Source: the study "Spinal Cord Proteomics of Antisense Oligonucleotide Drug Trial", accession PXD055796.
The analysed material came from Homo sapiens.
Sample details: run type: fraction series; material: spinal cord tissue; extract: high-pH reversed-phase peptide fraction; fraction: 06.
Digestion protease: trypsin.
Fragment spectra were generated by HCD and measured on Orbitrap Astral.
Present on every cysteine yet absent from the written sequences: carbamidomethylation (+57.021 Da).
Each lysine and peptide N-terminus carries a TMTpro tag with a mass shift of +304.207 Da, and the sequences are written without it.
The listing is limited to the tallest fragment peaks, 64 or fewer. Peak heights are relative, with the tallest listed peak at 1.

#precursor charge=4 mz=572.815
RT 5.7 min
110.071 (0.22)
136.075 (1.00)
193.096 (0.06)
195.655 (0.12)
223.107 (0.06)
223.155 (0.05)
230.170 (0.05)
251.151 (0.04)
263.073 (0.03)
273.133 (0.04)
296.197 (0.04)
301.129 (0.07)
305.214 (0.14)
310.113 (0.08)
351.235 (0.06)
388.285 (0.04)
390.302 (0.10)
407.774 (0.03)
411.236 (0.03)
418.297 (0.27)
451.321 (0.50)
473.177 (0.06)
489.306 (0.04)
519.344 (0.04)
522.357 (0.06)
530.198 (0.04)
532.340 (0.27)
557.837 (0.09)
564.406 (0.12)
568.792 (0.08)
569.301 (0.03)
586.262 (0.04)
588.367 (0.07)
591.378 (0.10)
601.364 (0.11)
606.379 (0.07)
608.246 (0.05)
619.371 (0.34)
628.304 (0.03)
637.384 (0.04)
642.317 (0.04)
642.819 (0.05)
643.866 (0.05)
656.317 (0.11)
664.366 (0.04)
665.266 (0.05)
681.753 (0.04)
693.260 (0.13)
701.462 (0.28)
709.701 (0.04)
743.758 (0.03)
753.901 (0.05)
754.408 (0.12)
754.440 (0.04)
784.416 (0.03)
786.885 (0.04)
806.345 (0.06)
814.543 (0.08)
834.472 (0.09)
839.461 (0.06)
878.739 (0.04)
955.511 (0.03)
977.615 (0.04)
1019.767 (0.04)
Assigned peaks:
- 451.321: y1 +K
- 564.406: y2 +I
- 701.462: y3 +H
- 351.235: y3++
- 814.543: y4 +I
- 407.774: y4++
- 977.615: y5 +Y
- 489.306: y5++
- 557.837: y6++ +H
- 643.866: y8++ +GD
- 753.901: y10++ +GY
- 418.297: b1 +I
- 532.340: b2 +N
- 619.371: b3 +S
- 839.461: b5 +YG
- 656.317: b9++
- 601.364: b3-H2O
- 390.302: a1
- 591.378: a3
- 223.155: IH-CO internal
- 251.151: IH internal
- 273.133: HY-CO internal
- 301.129: HY internal
- 310.113: GDH internal
- 473.177: YGDH internal
- 110.071: imm H
- 136.075: imm Y
- 305.214: cleaved tag
Candidates:
- INSYGYGDHYIHIK	99%
Formula: C94[13C]14H160N22[15N]4O28
Theoretical neutral mass: 2287.2246 Da
Matched intensity: 70%
Bond coverage: 12 of 13
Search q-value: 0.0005
From protein: DnaJ homolog subfamily A member 3, mitochondrial (DNAJA3, Q96EY1)
Taxon: Homo sapiens
Observed mass: 2287.231 Da
Probable second peptide in the scan: TISPMVM(ox)DAK, 3+, precursor 572.99. Ions: b2 519.344, y2 522.357, b3 606.379, y3 637.384, y4 784.416, b5 834.472